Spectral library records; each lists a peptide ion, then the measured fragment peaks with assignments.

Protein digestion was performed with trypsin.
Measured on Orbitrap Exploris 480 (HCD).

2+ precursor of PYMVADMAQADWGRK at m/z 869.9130
102.056|14;110.773|12;120.082|53;129.103|22 "y1-18";136.077|21 "Imm-Y"
175.189|13;213.157|12;233.130|47 "a2";261.125|91 "b2";312.316|11
392.167|81 "b3";463.242|13 "a4";491.237|17 "b4";546.319|45 "y4";562.278|14 "b5"
677.302|32 "b6";732.373|21;740.342|15;821.379|20 "y14(2+)";860.440|33 "y7"
931.486|34 "y8";1049.465|15;1062.522|33 "y9";1177.552|43 "y10";1242.440|13
1248.590|100 "y11";1347.668|51 "y12";1348.636|15;1478.718|49 "y13";1479.678|19
Chance of being right: 99%

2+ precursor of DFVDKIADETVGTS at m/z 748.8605
104.053|11;120.081|29 "Imm-F";129.102|45;131.082|14;132.102|13
147.113|20;157.134|12;159.077|57;159.092|12;171.077|28
173.092|95;187.109|16;189.088|16 "y2-18";207.098|28 "y2";215.140|24
219.081|50;228.099|31;229.094|39;229.155|11;235.106|55 "a2"
244.131|21;246.108|67 "y3-18";247.075|24;253.129|22;263.103|71 "b2"
263.137|12;264.117|16 "y3";286.139|70;342.178|36;345.180|31 "y4-18"
357.215|41 "internal-DKI";362.171|14 "b3";363.189|13 "y4";376.118|31;384.217|12
385.209|100;454.197|11;470.296|12;471.222|24;477.195|11 "b4"
498.292|25;558.762|28 "b10-18(2+)";567.770|21 "b10(2+)";571.354|12;643.834|11
658.336|12;718.378|33 "b6";739.856|21 "precursor-18(2+)";789.414|30 "b7";848.949|18
854.428|19;872.443|14;904.455|37 "b8";912.964|12;913.466|17
971.978|11;1033.488|28 "b9";1036.001|11;1036.497|45;1116.523|55 "b10-18"
1134.533|63 "b10";1215.584|15 "b11-18";1233.594|25 "b11";1290.619|15 "b12"
Chance of being right: 99%

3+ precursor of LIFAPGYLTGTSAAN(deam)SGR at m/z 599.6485
110.072|12;120.082|26 "Imm-F";129.103|24;131.083|9 "internal-TG-28";136.077|16 "Imm-Y"
141.103|12;143.119|19;147.115|16;155.082|10 "internal-PG";159.078|15 "internal-TG"
171.114|10;175.088|8;187.074|10 "internal-AN(deam)";191.119|9;199.182|61 "a2"
227.177|48 "b2";235.110|39;318.148|23 "internal-PGY";319.175|26 "y3";374.247|10 "b3"
431.230|17 "internal-PGYL";434.203|23 "y4";449.264|9;505.238|33 "y5";507.772|10
508.257|8;513.825|29;514.330|100;532.282|11 "internal-PGYLT";538.635|9
543.297|9;544.303|10;562.827|16;576.277|26 "y6";612.362|16
649.331|8;654.331|13;663.306|32 "y7";667.825|26 "y14-18(2+)";672.349|9
676.832|16 "y14(2+)";687.879|8;712.082|12;712.406|11;715.441|10
762.423|14 "b7";764.354|12 "y8";803.367|9 "y9-18";821.385|36 "y9";858.552|12
859.559|15;897.537|10;898.535|10;904.422|18 "y10-18";911.528|10
922.426|29 "y10";929.576|10;930.594|11;1018.481|9 "y11-17";1026.639|8
1027.646|23;1035.508|13 "y11";1084.568|15;1410.581|9
Chance of being right: 99%

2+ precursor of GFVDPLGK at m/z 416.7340
120.081|53 "Imm-F";120.090|1;129.103|3 "y1-18";130.087|1 "y1-17";147.113|2 "y1"
157.134|1;169.098|2;175.120|1;177.103|100 "a2";183.150|5 "internal-PL-28"
185.092|1 "internal-DP-28";186.124|3 "y2-18";187.108|3 "y2-17";204.135|20 "y2";205.098|27 "b2"
205.134|2;207.639|1 "y4(2+)";211.145|3 "internal-PL";213.088|2 "internal-DP";215.103|4 "internal-VD"
219.150|4 "internal-FV-28";247.145|1 "internal-FV";259.145|1;268.166|3 "internal-PLG";286.177|2
304.166|1 "b3";308.163|1;312.157|5 "internal-VDP";317.221|6 "y3";326.173|3 "internal-DPL"
383.195|3 "internal-DPLG";388.224|1 "y7(2+)";396.263|5 "y4-18";397.248|2 "y4-17";414.273|84 "y4"
425.242|2 "internal-VDPL";482.261|3;511.288|3 "y5-18";512.280|2;529.300|29 "y5"
529.403|1;628.369|47 "y6";650.389|1
Chance of being right: 99%

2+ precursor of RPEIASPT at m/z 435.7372
102.055|16 "y1-18";110.071|5;112.087|3 "Imm-R-17";129.102|18;130.050|4
136.076|7;136.590|3;143.118|37;145.098|3;157.133|7
158.093|4;171.113|14;173.092|52;173.128|6;175.119|21
183.114|3;185.129|5;199.108|14 "y2-18";201.124|3;217.082|5
217.119|67 "y2";235.145|8;244.165|4;254.162|5 "b2";255.146|4
269.124|6;272.172|35;286.140|7 "y3-18";301.186|9;304.151|5 "y3"
306.160|8;318.677|3 "b6-18(2+)";322.106|5;328.186|3;353.205|5
379.196|15;383.203|6 "b3";417.184|4;417.734|4;426.734|18 "precursor-18(2+)"
439.125|7;496.291|9 "b4";499.297|3;502.218|3;539.331|7 "a5"
552.212|3;567.325|28 "b5";572.341|16;589.296|5;608.354|4
609.349|5;624.340|6;626.362|27 "a6";636.349|30 "b6-18";637.342|7
654.358|100 "b6";660.332|11;661.362|4;665.370|3;683.376|8
685.365|18;701.384|53;756.405|9;757.395|9
Chance of being right: 98%